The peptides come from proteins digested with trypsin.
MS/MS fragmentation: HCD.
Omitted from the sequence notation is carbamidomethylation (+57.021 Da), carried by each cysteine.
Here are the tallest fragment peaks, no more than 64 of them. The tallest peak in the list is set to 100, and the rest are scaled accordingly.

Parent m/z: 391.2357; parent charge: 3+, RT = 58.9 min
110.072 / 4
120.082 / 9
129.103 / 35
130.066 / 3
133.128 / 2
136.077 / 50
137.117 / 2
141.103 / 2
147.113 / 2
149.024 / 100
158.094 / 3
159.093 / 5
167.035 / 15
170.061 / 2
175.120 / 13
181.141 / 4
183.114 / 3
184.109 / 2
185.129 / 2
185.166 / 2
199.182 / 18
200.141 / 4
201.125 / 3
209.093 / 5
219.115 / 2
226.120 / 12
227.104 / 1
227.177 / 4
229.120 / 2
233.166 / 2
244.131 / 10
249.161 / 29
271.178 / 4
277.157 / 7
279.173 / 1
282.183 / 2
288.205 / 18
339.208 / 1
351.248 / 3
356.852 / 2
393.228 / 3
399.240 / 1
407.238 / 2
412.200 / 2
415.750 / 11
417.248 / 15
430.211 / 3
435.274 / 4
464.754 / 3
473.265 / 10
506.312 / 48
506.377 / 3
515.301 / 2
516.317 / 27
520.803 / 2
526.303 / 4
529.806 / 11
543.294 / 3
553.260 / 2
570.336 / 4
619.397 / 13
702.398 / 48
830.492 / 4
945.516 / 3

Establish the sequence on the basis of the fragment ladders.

Charge 3+ and m/z 391.2357 put the neutral mass of the precursor at 1170.685 Da.

The y-ion series, read from the C-terminus, with a start of 19.018 (water plus a proton):
y1 175.120: +156.102 = R
y2 288.205: +113.085 = L/I
y3 417.248: +129.043 = E
y4 516.317: +99.069 = V
y5 702.398: +186.081 = W
y6 830.492: +128.094 = K
y7 945.516: +115.024 = D
Gap between the last y ion and the whole peptide (MH+): 226.18 = perhaps L/I + L/I

These steps get as far as <gap 226.18>DKWVELR, leaving the gaps open. Leu and Ile weigh the same, so both are written L.

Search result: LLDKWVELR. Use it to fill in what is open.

- LL: calculated 226.168, observed 226.18
Calculated mass 1170.676 Da; observed 1170.685 Da.

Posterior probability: 0.99
Identified fragments:
y1-NH3+: 158.09
immonium W: 159.09
y1+: 175.12
a2+: 199.18
b2+: 227.18
y2-NH3+: 271.18
y2+: 288.21
y3-H2O+: 399.24
y6-NH3++: 407.24
y6++: 415.75
y3+: 417.25
int. DKW: 430.21
y7-NH3++: 464.75
y7++: 473.27
y4+: 516.32
y8-H2O++: 520.80
y8++: 529.81
int. LDKW: 543.29
y5+: 702.40
y6+: 830.49
y7+: 945.52